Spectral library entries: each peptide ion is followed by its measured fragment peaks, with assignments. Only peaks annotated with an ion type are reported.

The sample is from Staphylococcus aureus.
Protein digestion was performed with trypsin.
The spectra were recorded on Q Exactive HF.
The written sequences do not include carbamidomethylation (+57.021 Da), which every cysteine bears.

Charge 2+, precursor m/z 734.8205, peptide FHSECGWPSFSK
110.072	64	H immonium
120.081	38	F immonium
129.102	36	y1-H2O
130.086	17	y1-NH3
147.113	25	y1
159.092	18	W immonium
217.119	8	y2-NH3
234.145	25	y2
257.140	28	a2
285.135	100	b2
372.169	9	b3
381.213	15	y3
419.192	8	internal-PSFS
468.246	8	y4
547.288	11	y5-H2O
565.298	68	y5
876.346	8	a7
904.340	8	b7
1184.504	11	y10
Est. probability: 0.99

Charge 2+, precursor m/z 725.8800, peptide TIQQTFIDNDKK
101.071	35	Q immonium
120.081	17	F immonium
129.102	48	y1-H2O
130.086	22	y1-NH3
147.113	36	y1
187.144	100	a2
197.129	8	b2-H2O
215.139	16	b2
221.129	6	internal-TF-CO
233.165	8	internal-FI-CO
244.129	7	internal-DK
249.124	6	internal-TF
257.124	13	internal-QQ
261.160	7	internal-FI
275.208	22	y2
340.162	8	internal-QQT-H2O
343.198	7	b3
358.172	6	internal-QQT
458.188	5	internal-IDND
504.278	17	y4
601.296	8	y5-H2O
609.809	6	y10-H2O^2
619.304	21	y5
732.389	13	y6
879.457	12	y7
980.506	15	y8
1091.539	6	y9-NH3
1219.601	5	y10-NH3
Est. probability: 0.99

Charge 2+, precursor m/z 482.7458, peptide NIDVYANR
72.081	11	V immonium
86.097	100	L/I immonium
87.056	2	a1
88.040	5	D immonium
112.087	2	R-NH3 immonium
136.076	31	Y immonium
158.093	2	y1-NH3
175.119	9	y1
187.108	2	internal-DV-CO
200.140	21	a2
201.124	5	internal-ID-CO
215.103	2	internal-DV
228.134	3	b2
229.118	4	internal-ID
235.144	6	internal-VY-CO
263.140	3	internal-VY
272.136	3	y2-NH3
360.199	2	y3
378.166	5	internal-DVY
523.263	5	y4
622.331	5	y5
737.358	7	y6
Est. probability: 0.99